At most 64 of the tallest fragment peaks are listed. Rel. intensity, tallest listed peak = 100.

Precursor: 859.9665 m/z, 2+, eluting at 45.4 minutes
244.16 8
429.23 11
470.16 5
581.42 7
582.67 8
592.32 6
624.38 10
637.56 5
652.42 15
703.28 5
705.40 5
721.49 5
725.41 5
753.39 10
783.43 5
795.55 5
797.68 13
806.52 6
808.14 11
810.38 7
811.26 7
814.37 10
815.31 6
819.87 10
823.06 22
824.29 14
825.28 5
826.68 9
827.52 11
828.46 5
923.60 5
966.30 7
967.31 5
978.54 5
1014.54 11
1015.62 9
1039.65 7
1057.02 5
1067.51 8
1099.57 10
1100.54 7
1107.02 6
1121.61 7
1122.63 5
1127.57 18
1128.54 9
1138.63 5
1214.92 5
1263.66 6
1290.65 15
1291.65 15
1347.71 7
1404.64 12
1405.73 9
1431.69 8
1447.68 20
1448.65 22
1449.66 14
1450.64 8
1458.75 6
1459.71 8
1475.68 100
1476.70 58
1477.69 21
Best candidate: RIPTIATTC(+57.02)LYGGAPK
Confidence: firm, 99%
PTMs: carbamidomethylation on C9 | Molecular formula: C76H127N21O22S | Intensity explained: 58% | Species: Trypanosoma cruzi | Measured neutral mass: 1717.918 Da | Stretches of unproven order: R1-I2, P3-I5, T8-C9, P15-K16
Matched peaks: y(2) 244.16, y(5) 429.23, b(5) 581.42, y(6) 592.32, a(6) 624.38, b(6) 652.42, y(7) 705.40, b(7) 753.39, y(9) 966.30, y(9) isotope 967.31, b(9) 1014.54, b(9) isotope 1015.62, y(10) 1067.51, a(10) 1099.57, b(10) 1127.57, b(10) isotope 1128.54, y(11) 1138.63, b(11) 1290.65, b(12) 1347.71, b(13) 1404.64, b(13) isotope 1405.73, y(14)-H2O 1431.69, a(14) 1447.68, y(14) 1449.66, y(14) isotope 1450.64, b(14)-NH3 1458.75, b(14) 1475.68, b(14) isotope 1476.70

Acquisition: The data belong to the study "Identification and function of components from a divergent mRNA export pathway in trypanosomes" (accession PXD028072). The sample derives from Trypanosoma cruzi Dm28c. Conditions of this sample: strain: Dm28c; treatment: pull-down bait TcSub2. The sample was digested using trypsin. Instrument | LTQ Orbitrap XL ETD. MS2 resolution: low (0.5 m/z tolerance).